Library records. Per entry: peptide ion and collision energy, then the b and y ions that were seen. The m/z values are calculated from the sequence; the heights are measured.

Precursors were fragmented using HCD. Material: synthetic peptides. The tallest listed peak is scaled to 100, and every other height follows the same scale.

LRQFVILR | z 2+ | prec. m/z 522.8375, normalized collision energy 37
175.119	100	y1
270.192	20	b2
273.163	2	b4^2+
288.203	12	y2
322.698	5	b5^2+
379.240	9	b6^2+
398.251	3	b3
401.287	16	y3
466.295	13	y7^2+
500.355	18	y4
545.319	17	b4
644.388	49	b5
647.424	33	y5
757.472	64	b6
775.482	75	y6
870.556	24	b7

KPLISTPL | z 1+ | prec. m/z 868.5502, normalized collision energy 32
226.155	15	b2
229.155	19	y2
330.202	4	y3
339.239	33	b3
452.323	60	b4
530.318	1	y5
539.355	24	b5
640.403	100	b6
737.456	4	b7
740.455	5	y7

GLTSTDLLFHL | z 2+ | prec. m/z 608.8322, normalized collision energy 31
132.102	3	y1
171.113	56	b2
269.161	100	y2
272.160	23	b3
416.229	54	y3
529.313	33	y4
543.285	4	b10^2+
642.397	33	y5
757.424	43	y6
858.472	63	y7
945.504	72	y8
1046.552	56	y9

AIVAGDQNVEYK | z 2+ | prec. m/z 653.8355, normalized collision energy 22
147.113	5	y1
185.128	54	b2
284.197	52	b3
310.176	11	y2
355.234	21	b4
412.255	4	b5
439.219	12	y3
448.211	1	y7^2+
476.722	2	y8^2+
512.241	12	y9^2+
527.282	2	b6
538.287	2	y4
561.775	100	y10^2+
618.317	3	y11^2+
652.330	4	y5
655.341	2	b7
769.384	2	b8
780.389	6	y6
868.452	6	b9
895.416	10	y7
952.437	61	y8
997.495	4	b10
1023.474	62	y9
1122.543	29	y10
1160.558	2	b11

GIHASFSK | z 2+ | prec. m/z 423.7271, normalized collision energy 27
147.113	9	y1
171.113	3	b2
234.145	7	y2
308.172	14	b3
338.674	100	y6^2+
350.674	1	b7^2+
379.209	4	b4
381.213	2	y3
395.216	3	y7^2+
466.241	3	b5
468.245	9	y4
539.282	29	y5
613.309	3	b6
676.341	22	y6
700.341	3	b7

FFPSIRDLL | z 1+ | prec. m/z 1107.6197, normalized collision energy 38
295.144	61	b2
516.314	38	y4
748.414	37	b6
813.483	34	y7
863.441	100	b7

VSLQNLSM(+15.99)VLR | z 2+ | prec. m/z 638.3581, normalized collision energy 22
175.119	27	y1
187.108	11	b2
288.203	16	y2
300.192	5	b3
367.715	1	y6^2+
387.271	12	y3
428.250	24	b4
488.766	29	y8^2+
534.307	15	y4
542.293	10	b5
545.308	78	y9^2+
588.824	23	y10^2+
621.339	100	y5
655.377	19	b6
734.423	28	y6
742.409	3	b7
848.466	65	y7
889.445	4	b8
976.524	31	y8
988.513	6	b9
1089.609	9	y9
1101.597	10	b10
1176.641	5	y10

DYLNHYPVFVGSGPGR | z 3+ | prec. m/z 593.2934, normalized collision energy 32
165.100	2	y3^2+
175.119	5	y1
232.140	1	y2
279.098	7	b2
315.172	1	y7^2+
329.193	5	y3
386.215	3	y4
388.706	1	y8^2+
392.182	1	b3
403.677	4	b6^2+
452.203	11	b7^2+
473.247	8	y5
501.738	4	b8^2+
506.225	1	b4
530.268	100	y6
568.298	1	y11^2+
575.272	4	b9^2+
629.337	47	y7
636.828	1	y12^2+
643.283	18	b5
653.317	1	b11^2+
750.391	1	y14^2+
776.405	31	y8
806.347	62	b6
875.473	2	y9
903.400	5	b7
972.526	5	y10
1002.468	42	b8
1135.589	1	y11
1149.536	18	b9

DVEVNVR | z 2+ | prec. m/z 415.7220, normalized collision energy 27
175.119	6	y1
215.103	19	b2
274.187	2	y2
344.145	5	b3
358.208	1	y6^2+
388.230	13	y3
443.214	1	b4
487.299	30	y4
616.341	100	y5

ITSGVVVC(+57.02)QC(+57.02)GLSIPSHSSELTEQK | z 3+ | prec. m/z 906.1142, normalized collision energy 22
147.113	2	y1
215.139	12	b2
275.171	3	y2
359.193	6	b4
458.261	23	b5
505.262	2	y4
557.329	17	b6
621.802	22	y11^2+
656.398	8	b7
678.344	4	y12^2+
721.860	4	y13^2+
747.388	2	y6
778.402	2	y14^2+
806.912	3	y15^2+
816.428	2	b8
886.928	10	y16^2+
921.452	3	y8
950.957	8	y17^2+
1030.972	41	y18^2+
1049.998	2	b20^2+
1058.511	100	y9
1080.507	42	y19^2+
1130.041	52	y20^2+
1179.575	5	y21^2+
1208.086	7	y22^2+
1242.596	13	y11
1251.602	22	y23^2+
1302.126	5	y24^2+